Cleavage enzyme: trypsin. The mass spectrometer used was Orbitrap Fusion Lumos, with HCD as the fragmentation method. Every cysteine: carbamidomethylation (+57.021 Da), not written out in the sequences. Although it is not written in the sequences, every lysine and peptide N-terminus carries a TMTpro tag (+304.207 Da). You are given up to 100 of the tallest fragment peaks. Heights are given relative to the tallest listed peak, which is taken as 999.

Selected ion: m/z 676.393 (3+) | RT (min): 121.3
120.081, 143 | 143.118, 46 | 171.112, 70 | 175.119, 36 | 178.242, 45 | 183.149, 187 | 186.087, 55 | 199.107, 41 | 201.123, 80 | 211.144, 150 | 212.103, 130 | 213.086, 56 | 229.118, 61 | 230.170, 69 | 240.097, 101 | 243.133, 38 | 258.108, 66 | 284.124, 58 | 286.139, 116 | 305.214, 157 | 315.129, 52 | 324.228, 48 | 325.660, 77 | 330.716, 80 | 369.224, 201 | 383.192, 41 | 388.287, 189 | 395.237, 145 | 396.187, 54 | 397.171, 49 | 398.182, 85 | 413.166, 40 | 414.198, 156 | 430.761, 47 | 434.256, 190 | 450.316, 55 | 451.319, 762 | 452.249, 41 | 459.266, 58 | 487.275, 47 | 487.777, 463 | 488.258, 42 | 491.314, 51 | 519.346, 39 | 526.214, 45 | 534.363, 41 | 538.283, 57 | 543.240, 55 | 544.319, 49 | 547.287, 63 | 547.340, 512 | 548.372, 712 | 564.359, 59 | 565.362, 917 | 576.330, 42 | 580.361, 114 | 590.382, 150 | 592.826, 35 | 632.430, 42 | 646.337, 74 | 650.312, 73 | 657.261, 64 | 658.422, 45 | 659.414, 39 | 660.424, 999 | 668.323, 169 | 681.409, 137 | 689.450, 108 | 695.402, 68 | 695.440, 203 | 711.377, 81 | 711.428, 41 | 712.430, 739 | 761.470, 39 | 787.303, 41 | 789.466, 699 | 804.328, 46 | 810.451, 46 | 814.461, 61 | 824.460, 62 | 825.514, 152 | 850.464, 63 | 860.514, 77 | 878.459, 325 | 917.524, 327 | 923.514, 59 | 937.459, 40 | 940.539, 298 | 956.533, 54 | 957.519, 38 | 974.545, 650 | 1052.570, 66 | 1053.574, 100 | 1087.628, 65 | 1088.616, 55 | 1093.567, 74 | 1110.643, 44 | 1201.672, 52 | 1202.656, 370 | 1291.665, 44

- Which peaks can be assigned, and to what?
  y1 at 451.319; y2 at 565.362; y3 at 712.430; y4 at 825.514; y5 at 940.539; y7 at 1110.643; b1 at 434.256; b2 at 547.340; b3 at 660.424; b4 at 789.466; b5 at 917.524; b6 at 974.545; b7 at 1087.628; b8 at 1202.656; y3-17 at 695.402; y5-17 at 923.514; b6-18 at 956.533; b6-17 at 957.519; a2 at 519.346; a3 at 632.430; a4 at 761.470; int GI-28 at 143.118; int GI at 171.112; int QG at 186.087; int ID-28 at 201.123; int ID at 229.118; int EQ-18 at 240.097; int IE at 243.133; int EQ at 258.108; int GID at 286.139; int EQG at 315.129; int QGID at 414.198; Imm-F at 120.081; intact tag at 305.214

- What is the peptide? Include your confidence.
  1. EIIEQGIDLFNK (confidence 0.99)

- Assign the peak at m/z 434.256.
  m/z 434.256: b1, the first residue (E), charge 1+.

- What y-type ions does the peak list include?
  y1, y2, y3, y4, y5 and y7.